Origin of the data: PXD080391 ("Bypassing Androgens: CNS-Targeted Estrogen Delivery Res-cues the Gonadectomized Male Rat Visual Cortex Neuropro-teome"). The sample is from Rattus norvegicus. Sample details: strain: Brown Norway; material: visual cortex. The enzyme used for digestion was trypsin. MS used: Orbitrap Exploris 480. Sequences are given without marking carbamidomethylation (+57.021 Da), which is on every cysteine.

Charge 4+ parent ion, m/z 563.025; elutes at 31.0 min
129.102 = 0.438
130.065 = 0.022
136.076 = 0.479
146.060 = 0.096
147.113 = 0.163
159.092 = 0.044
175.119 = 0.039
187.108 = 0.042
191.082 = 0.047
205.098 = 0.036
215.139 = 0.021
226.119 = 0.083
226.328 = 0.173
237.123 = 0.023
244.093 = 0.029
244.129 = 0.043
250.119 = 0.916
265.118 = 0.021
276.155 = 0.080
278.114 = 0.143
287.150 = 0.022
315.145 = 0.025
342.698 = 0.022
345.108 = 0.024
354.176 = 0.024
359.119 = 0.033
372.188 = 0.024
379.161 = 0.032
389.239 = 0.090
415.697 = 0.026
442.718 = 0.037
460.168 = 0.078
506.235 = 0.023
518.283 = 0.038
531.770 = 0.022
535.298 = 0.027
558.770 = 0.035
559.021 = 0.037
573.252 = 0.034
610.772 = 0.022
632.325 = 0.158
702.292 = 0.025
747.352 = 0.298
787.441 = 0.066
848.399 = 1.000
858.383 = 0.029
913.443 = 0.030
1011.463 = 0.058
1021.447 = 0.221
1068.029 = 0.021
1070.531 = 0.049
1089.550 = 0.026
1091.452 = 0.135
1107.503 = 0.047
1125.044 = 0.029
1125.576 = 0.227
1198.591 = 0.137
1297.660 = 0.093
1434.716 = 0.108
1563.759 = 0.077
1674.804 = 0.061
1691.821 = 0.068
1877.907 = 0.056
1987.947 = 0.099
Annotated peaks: y1 175.119, y5^2 342.698, y8 1070.531, y9 1198.591, y10 1297.660, y11 1434.716, y12 1563.759, y13 1691.821, y14 1877.907, b2 244.129, b3 372.188, y13-NH3 1674.804, y15-H2O 1987.947, b2-H2O 226.119, b3-H2O 354.176, precursor-NH3^4 558.770, precursor^2 1125.044, imm(W) 159.092, precursor-NH3^4 M+1 559.021
Sequence: DKQWQEHVQQEEQQRPR
Assignment confidence: almost certain, 99%
Alternatives: none
PTMs: none
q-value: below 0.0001
From protein: Intersectin-1 (Itsn1, Q9WVE9)
Order taken from the database: D1-K2, Q10-E12, Q13-P16